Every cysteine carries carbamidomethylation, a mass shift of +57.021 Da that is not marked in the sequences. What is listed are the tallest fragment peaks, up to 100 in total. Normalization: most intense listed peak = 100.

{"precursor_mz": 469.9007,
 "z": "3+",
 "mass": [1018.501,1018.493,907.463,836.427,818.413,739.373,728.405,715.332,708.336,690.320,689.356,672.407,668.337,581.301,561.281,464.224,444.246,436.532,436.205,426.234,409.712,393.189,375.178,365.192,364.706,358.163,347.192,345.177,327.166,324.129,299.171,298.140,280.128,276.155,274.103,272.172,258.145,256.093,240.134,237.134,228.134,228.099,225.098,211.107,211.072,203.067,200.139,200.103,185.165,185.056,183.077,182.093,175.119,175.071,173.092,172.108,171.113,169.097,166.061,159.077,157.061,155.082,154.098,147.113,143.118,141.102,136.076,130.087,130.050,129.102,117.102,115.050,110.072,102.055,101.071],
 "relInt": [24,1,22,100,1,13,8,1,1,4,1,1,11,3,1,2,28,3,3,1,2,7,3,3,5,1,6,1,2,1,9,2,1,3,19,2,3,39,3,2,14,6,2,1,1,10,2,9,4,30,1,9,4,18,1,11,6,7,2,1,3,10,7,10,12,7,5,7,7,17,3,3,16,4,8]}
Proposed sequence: DSAVQAPASHPAEK
P(correct): 0.99
Mods: none; Chemical formula: C59H94N18O22; Error: +0.9 ppm; Intensity explained: 78%; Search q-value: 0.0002; From protein: Ubiquitin carboxyl-terminal hydrolase (Tb04.30O21.180, Q583H3); Location: 91-104; Precursor neutral mass: 1406.680 Da; Order not fixed by the main ion series: D1-S2, V4-Q5
Ion assignments: [(101.071, "imm Q"), (102.055, "imm E"), (110.072, "imm H"), (129.102, "y1-H2O"), (130.087, "y1-NH3"), (141.102, "int. AP-CO"), (143.118, "int. AV-CO"), (147.113, "y1"), (159.077, "int. SA"), (169.097, "int. AP"), (171.113, "int. AV"), (172.108, "int. QA-CO"), (175.071, "a2"), (185.056, "b2-H2O"), (200.103, "int. QA"), (200.139, "int. VQ-CO"), (203.067, "b2"), (225.098, "int. SH"), (228.134, "int. VQ"), (240.134, "int. APA"), (256.093, "b3-H2O"), (258.145, "y2-H2O"), (274.103, "b3"), (276.155, "y2"), (280.128, "int. PAE-H2O"), (298.140, "int. PAE"), (299.171, "int. AVQ"), (327.166, "int. APAS"), (347.192, "y3"), (393.189, "int. PASH"), (409.712, "y8-H2O 2+"), (426.234, "y4-H2O"), (444.246, "y4"), (464.224, "parent-NH3 3+"), (561.281, "int. PASHPA"), (581.301, "y5"), (668.337, "y6"), (739.373, "y7"), (818.413, "y8-H2O"), (836.427, "y8"), (907.463, "y9"), (1018.493, "y10-NH3")]

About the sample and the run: The sample material stems from Trypanosoma brucei. Recorded for this sample: material: cells; time: bloodstream form. The protease here was trypsin. Measured on Q Exactive. Multiply charged fragments may be listed at their singly charged m/z, since the data were charge-deconvoluted.